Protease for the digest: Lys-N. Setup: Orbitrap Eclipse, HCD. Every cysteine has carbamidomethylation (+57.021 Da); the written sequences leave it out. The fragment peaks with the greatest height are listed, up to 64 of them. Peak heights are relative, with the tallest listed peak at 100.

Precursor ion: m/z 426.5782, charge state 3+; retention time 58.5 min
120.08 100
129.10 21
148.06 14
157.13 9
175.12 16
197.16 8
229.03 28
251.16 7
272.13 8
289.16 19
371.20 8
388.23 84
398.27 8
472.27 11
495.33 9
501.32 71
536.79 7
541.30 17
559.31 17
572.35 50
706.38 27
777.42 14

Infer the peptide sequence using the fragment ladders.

Taking the precursor at m/z 426.5782 with its charge of 3+, we get a neutral mass of 1276.713 Da.

y ions read from the C-terminal end; the starting point is water plus a proton (19.018):
y1 175.12: +156.10 = R
y2 289.16: +114.04 = N
y3 388.23: +99.07 = V
y4 501.32: +113.09 = L/I
y5 572.35: +71.03 = A
From the last y ion to the whole peptide (MH+): 705.37 = a gap that this step does not resolve

In the b series, reading runs from the N-terminus and begins at a proton (1.007):
b? 472.27: +471.26 = a gap that this step does not resolve
b? 559.31: +87.04 = S
b? 706.38: +147.07 = F
b? 777.42: +71.04 = A

Putting the steps together: [gap 471.26]SFALVNR. This is not a full sequence. I and L are not distinguished.

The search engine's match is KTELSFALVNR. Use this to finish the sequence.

- KTEL: calculated 471.269, observed 471.26
Total: 1276.714 Da calculated, 1276.713 Da from the precursor.

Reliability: secure
Peaks accounted for:
- imm(F), 120.08
- y3, 388.23
- y4, 501.32
- y5, 572.35
- b6, 706.38
- y2, 289.16
- b5-H2O, 541.30
- b5, 559.31
- y1, 175.12
- b7, 777.42
- b4, 472.27
- y3-NH3, 371.20
- y2-NH3, 272.13
- y4++, 251.16